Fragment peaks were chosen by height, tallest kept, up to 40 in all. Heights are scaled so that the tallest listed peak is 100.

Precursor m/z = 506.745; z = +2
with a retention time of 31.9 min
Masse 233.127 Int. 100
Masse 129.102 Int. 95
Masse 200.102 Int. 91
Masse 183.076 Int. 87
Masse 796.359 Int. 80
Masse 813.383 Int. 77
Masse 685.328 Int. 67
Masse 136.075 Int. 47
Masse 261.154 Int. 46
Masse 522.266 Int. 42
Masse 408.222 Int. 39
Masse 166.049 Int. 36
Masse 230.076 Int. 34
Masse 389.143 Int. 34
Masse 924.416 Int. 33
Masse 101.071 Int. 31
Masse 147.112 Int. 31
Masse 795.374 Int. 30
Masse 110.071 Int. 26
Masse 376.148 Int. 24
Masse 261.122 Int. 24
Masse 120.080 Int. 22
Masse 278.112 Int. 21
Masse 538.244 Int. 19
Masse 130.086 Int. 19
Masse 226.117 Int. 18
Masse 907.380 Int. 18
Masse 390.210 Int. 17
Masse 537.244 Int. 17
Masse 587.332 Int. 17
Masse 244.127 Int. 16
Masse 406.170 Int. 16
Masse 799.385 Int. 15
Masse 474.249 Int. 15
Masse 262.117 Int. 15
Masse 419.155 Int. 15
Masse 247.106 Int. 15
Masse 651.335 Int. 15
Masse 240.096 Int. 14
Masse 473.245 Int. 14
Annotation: imm Q = 101.071 | imm F = 120.080 | y1-H2O = 129.102 | y1-NH3 = 130.086 | imm Y = 136.075 | y1 = 147.112 | b2-NH3 = 183.076 | b2 = 200.102 | y2-NH3 = 244.127 | y2 = 261.154 | int(NF) = 262.117 | int(YN) = 278.112 | y3-H2O = 390.210 | int(QYN) = 406.170 | y3 = 408.222 | y4 = 522.266 | y5 = 685.328 | y6-NH3 = 796.359 | y6 = 813.383 | y7-NH3 = 924.416
Suggested sequence: AQQYNFNK
P(correct): 99%
Elemental formula: C45H65N13O14; Backbone bonds with an ion: 6 of 7; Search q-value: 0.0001; Taxon: Vibrio cholerae; Order taken from the database: A1-Q2

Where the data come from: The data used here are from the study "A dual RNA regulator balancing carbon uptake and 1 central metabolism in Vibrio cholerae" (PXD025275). Biological source: Vibrio cholerae O1 biovar El Tor str. N16961. Co-immunoprecipitation proteomics to identify proteins binding the small protein VcdP in Vibrio cholerae. Wild-type cells carrying an empty vector control or a SPA-tagged VcdP over-expression plasmid were pulled down with anti-FLAG antibody, in three replicates each. Sample conditions: material: cell lysate immunoprecipitate; genotype: wild type with SPA-tagged vcdP over-expression plasmid; treatment: anti-FLAG pull-down; medium: LB; time: mid-log phase. Protein digestion was performed with trypsin. For these measurements the instrument was Q Exactive Plus and fragmentation was done by HCD.